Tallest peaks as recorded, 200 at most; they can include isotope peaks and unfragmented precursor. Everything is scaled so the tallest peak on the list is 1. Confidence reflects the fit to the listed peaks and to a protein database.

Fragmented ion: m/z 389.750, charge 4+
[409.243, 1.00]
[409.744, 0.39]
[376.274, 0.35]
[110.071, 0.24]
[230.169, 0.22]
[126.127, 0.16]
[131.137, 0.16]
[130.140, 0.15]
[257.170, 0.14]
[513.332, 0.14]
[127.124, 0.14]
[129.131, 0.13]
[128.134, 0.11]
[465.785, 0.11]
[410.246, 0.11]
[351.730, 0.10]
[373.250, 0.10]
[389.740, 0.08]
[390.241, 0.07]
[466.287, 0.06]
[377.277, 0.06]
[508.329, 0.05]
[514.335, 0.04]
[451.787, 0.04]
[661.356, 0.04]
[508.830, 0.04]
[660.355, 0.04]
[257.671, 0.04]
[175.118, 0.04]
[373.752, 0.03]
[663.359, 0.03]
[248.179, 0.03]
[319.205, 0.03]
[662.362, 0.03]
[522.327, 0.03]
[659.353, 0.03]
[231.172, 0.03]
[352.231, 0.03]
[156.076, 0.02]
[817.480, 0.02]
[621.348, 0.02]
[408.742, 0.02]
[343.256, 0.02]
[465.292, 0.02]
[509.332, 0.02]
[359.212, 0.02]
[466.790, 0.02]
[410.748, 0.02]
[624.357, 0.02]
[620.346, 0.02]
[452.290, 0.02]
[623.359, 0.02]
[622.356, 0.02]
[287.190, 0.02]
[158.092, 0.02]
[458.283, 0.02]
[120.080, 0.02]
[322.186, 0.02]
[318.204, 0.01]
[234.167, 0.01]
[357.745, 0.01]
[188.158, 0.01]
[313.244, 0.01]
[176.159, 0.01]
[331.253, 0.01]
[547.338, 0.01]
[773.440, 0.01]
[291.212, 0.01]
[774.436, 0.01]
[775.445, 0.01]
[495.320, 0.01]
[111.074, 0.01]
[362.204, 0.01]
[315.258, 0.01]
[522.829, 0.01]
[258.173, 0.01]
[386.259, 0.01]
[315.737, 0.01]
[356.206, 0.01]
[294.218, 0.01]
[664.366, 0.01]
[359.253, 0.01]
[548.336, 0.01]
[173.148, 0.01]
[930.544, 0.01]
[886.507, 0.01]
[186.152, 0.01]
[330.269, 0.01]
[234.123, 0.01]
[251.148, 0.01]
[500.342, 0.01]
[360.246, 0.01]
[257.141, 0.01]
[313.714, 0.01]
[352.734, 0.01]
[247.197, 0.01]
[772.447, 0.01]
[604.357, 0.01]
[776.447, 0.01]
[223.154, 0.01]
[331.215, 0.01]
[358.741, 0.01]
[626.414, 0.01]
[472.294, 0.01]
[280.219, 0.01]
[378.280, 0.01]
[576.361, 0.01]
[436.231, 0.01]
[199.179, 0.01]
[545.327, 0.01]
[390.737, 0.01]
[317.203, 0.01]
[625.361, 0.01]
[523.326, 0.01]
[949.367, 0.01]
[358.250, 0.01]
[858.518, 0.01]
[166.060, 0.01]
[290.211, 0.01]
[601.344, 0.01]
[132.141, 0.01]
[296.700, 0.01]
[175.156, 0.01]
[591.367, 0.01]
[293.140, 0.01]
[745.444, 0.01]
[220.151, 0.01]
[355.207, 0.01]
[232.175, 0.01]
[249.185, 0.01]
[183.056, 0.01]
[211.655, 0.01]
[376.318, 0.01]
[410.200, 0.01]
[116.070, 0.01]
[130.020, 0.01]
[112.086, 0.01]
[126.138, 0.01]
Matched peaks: 110.071 immonium H, 111.074 immonium H isotope, 126.127 reporter ion, 127.124 reporter ion, 128.134 reporter ion, 129.131 reporter ion, 130.140 reporter ion, 131.137 reporter ion, 132.141 reporter ion isotope, 223.154 int. LH-28, 230.169 cleaved tag, 231.172 cleaved tag isotope, 232.175 cleaved tag 2nd isotope, 251.148 int. LH, 257.170 y2^2+, 257.671 y2^2+ isotope, 258.173 y2^2+ 2nd isotope, 294.218 b1^2+, 313.714 y3^2+, 351.730 b2^2+, 352.231 b2^2+ isotope, 352.734 b2^2+ 2nd isotope, 376.274 y1, 377.277 y1 isotope, 378.280 y1 2nd isotope, 409.243 b3^2+, 409.744 b3^2+ isotope, 410.246 b3^2+ 2nd isotope, 410.748 b3^2+ 3rd isotope, 465.785 b4^2+, 466.287 b4^2+ isotope, 466.790 b4^2+ 2nd isotope, 495.320 y2-18, 513.332 y2, 514.335 y2 isotope, 522.327 b5^2+, 522.829 b5^2+ isotope, 523.326 b5^2+ 2nd isotope, 626.414 y3, 817.480 b3
Putative peptide: [+229.1629]-K[+229.1629]DDLLHK[+229.1629], very strong
Explained intensity: 74%
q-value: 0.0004
Observed mass: 1554.971 Da
Residues whose order the peaks leave open: none

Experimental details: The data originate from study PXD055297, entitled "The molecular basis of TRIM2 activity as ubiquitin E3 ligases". The study covers Homo sapiens and Mus musculus. Recorded for this sample: method: TMT isobaric labelling, high pH reversed-phase fractionation, nanoLC-MS/MS DDA; fraction: fraction 3. The protease used was trypsin. Ion dissociation was performed by HCD.